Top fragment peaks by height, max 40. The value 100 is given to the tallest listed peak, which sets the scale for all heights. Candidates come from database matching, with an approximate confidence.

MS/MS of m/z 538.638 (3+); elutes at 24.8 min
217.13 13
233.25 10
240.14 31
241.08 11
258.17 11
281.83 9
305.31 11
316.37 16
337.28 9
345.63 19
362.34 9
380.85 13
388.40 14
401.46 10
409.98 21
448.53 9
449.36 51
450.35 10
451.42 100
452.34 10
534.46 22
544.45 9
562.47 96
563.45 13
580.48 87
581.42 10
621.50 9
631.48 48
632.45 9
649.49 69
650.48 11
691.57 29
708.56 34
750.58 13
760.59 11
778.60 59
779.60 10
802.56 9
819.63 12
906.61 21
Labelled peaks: y1 +K(+304.21) = 451.42, y2 +E = 580.48, y3 +Q = 708.56, b1 +(+304.21)-G = 362.34, b2 +S = 449.36, b3 +L = 562.47, b4 +S = 649.49, b5 +E = 778.60, b6 +Q = 906.61, y4-H2O++ = 409.98, b3-H2O = 544.45, b4-H2O = 631.48, b4-H2O++ = 316.37, b5-H2O++ = 380.85, a3 = 534.46, b2 M+1 = 450.35, y1 M+1 = 452.34, y2 M+1 = 581.42, b4-H2O M+1 = 632.45, b4 M+1 = 650.48, b5 M+1 = 779.60
Candidates, best first:
  (+304.21)-GSLSEQQEK(+304.21): 0.99
Mods: a TMTpro tag on the N-terminus and a TMTpro tag on K9
Elemental formula: C56[13C]14H118N14[15N]4O24
Intensity explained: 74%
Bond coverage: 8 of 8
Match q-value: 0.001
Protein: Protein bicaudal D homolog 2 (BICD2, Q8TD16)
Protein's organism: Homo sapiens
Observed mass: 1612.892 Da
Stretches of unproven order: none

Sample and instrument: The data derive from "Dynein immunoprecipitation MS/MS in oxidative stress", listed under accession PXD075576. The sample originates from Homo sapiens. Enzyme: trypsin. Which instrument and fragmentation? Orbitrap Eclipse and HCD. Low-resolution MS/MS; allow 0.5 m/z on fragment masses.